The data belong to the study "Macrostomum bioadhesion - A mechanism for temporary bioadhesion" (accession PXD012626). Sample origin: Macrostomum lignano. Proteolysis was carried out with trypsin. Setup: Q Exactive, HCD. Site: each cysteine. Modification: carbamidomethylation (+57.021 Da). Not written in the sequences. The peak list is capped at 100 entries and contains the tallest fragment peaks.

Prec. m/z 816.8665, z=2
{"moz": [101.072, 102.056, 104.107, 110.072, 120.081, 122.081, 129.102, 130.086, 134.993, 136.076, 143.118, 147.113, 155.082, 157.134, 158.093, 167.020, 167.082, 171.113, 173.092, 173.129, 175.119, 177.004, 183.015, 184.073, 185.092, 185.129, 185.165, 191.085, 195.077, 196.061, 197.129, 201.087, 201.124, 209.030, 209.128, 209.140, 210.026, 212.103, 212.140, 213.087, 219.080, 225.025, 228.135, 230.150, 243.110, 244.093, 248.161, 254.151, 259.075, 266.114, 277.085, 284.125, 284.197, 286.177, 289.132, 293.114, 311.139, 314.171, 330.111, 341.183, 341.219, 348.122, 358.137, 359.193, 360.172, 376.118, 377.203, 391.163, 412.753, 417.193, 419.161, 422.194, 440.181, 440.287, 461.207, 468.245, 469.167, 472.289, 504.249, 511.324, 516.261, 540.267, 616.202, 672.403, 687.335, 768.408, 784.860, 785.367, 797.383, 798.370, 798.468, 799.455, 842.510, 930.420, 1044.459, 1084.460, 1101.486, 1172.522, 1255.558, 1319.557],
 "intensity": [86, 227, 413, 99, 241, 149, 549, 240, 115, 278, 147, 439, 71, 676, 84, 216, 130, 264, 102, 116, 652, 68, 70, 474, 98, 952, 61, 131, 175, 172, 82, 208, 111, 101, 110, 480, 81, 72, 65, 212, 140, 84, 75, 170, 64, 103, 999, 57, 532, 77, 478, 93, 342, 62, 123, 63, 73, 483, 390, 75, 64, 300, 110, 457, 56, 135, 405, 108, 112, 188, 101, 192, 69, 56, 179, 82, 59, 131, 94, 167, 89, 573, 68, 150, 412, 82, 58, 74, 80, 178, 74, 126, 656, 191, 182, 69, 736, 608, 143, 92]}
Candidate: LAEM[Oxidation]AGNDQFYETK (very high, 99%)
Chemical formula: C70H105N17O26S
Precursor mass error: +2.9 ppm
Intensity explained: 61%
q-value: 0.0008
Ions assigned:
248.161	y2
185.129	b2
1101.486	y9
157.134	a2
1172.522	y10
540.267	y4
129.102	y1-H2O
259.075	int. EM[Oxidation]-H2O
314.171	b3
277.085	int. EM[Oxidation]
359.193	y3-H2O
147.113	y1
687.335	y5
377.203	y3
330.111	int. AEM[Oxidation]-H2O
348.122	int. AEM[Oxidation]
136.076	imm Y
120.081	imm F
130.086	y1-NH3
102.056	imm E
201.087	int. AE
930.420	y7
1044.459	y8
461.207	b4
798.370	y6-NH3
230.150	y2-H2O
1255.558	y11-CH4SO
219.080	int. M[Oxidation]A
191.085	int. M[Oxidation]A-CO
358.137	int. NDQ
391.163	int. DQF
244.093	int. DQ
173.092	int. AE-CO
419.161	int. AEM[Oxidation]A
1319.557	y11
101.072	imm Q
468.245	b5-CH4SO
797.383	y6-H2O
785.367	p-CH4SO 2+ isotope
311.139	int. FY
440.181	int. FYE
1084.460	y9-NH3
243.110	int. AGN
293.114	int. YE
286.177	a3
784.860	p-CH4SO 2+